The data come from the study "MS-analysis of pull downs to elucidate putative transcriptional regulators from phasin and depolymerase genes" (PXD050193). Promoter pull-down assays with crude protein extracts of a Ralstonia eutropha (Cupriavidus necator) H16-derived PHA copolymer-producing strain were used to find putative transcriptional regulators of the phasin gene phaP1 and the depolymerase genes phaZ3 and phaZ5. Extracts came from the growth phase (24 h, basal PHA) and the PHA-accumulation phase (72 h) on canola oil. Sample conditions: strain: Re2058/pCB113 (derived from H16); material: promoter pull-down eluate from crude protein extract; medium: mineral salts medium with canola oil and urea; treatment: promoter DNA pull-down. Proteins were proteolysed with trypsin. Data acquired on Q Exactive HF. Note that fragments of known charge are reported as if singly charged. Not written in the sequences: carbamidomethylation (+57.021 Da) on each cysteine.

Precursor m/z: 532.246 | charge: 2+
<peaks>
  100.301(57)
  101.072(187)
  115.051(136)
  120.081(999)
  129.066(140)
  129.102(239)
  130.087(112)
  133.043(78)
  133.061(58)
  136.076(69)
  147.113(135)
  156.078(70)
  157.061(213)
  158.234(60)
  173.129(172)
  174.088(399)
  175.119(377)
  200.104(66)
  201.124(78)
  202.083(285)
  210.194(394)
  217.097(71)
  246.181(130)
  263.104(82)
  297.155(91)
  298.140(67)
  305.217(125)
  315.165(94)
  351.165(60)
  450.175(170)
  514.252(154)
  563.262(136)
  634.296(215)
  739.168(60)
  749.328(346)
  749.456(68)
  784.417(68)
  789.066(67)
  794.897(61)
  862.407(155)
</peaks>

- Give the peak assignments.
  175.119 [y1+ +R], 450.175 [y3+ +CD], 563.262 [y4+ +L], 634.296 [y5+ +A], 749.328 [y6+ +D], 862.407 [y7+ +L], 202.083 [b2+ +NS], 315.165 [b3+ +L], 297.155 [b3-H2O+], 298.140 [b3-NH3+], 174.088 [a2+], 133.043 [imm(C(cam))]

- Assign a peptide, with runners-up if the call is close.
  NSLDALCDR
Confidence: 0.99

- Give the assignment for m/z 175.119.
  Ion y1+ is the peak at m/z 175.119: the last residue (R), charge 1+.